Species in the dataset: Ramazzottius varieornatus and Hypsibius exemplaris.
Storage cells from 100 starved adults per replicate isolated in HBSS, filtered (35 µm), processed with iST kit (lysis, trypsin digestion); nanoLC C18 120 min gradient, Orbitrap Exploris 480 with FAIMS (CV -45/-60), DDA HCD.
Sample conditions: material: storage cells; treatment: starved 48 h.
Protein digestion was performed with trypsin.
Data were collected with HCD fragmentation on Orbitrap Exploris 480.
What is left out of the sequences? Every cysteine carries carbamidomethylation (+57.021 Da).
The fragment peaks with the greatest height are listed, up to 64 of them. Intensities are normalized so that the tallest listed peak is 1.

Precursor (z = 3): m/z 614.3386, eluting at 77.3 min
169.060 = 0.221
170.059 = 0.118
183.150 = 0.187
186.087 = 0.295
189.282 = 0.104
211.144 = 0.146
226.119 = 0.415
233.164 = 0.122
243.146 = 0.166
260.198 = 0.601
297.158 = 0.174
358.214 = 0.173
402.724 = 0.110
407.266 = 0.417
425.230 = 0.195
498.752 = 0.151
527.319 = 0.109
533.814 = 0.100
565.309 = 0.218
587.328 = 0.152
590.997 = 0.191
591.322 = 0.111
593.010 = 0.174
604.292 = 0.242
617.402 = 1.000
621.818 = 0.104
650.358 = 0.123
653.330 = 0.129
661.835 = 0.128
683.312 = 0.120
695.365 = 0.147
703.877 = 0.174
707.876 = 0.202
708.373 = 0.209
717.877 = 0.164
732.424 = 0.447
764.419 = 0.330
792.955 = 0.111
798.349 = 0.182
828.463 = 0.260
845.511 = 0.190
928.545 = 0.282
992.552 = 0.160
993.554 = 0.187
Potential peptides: {"ANKIDGLHM(ox)IDPIFLK": "99%"}
Modifications: oxidation on M9; Molecular formula: C84H137N21O23S; Calculated mass: 1839.9917 Da; Share of listed intensity explained: 71%; Measured neutral mass: 1839.994 Da
Ion assignments:
169.060 = 0.221 b2-NH3
170.059 = 0.118 ?
183.150 = 0.187 internal-PI-CO
186.087 = 0.295 b2
189.282 = 0.104 ?
211.144 = 0.146 internal-PI
226.119 = 0.415 ?
233.164 = 0.122 ?
243.146 = 0.166 internal-NK
260.198 = 0.601 y2
297.158 = 0.174 b3-NH3
358.214 = 0.173 internal-PIF
402.724 = 0.110 ?
407.266 = 0.417 y3
425.230 = 0.195 b8²⁺
498.752 = 0.151 b9²⁺
527.319 = 0.109 ?
533.814 = 0.100 ?
565.309 = 0.218 y9²⁺
587.328 = 0.152 ?
590.997 = 0.191 ?
591.322 = 0.111 ?
593.010 = 0.174 precursor-CH4SO³⁺
604.292 = 0.242 b11-NH3²⁺
617.402 = 1.000 y5
621.818 = 0.104 ?
650.358 = 0.123 y11²⁺
653.330 = 0.129 ?
661.835 = 0.128 ?
683.312 = 0.120 ?
695.365 = 0.147 b7-NH3
703.877 = 0.174 ?
707.876 = 0.202 y12²⁺
708.373 = 0.209 y12²⁺+i
717.877 = 0.164 b13²⁺
732.424 = 0.447 y6
764.419 = 0.330 y13²⁺
792.955 = 0.111 ?
798.349 = 0.182 ?
828.463 = 0.260 y14²⁺
845.511 = 0.190 y7
928.545 = 0.282 ?
992.552 = 0.160 y8
993.554 = 0.187 y8+i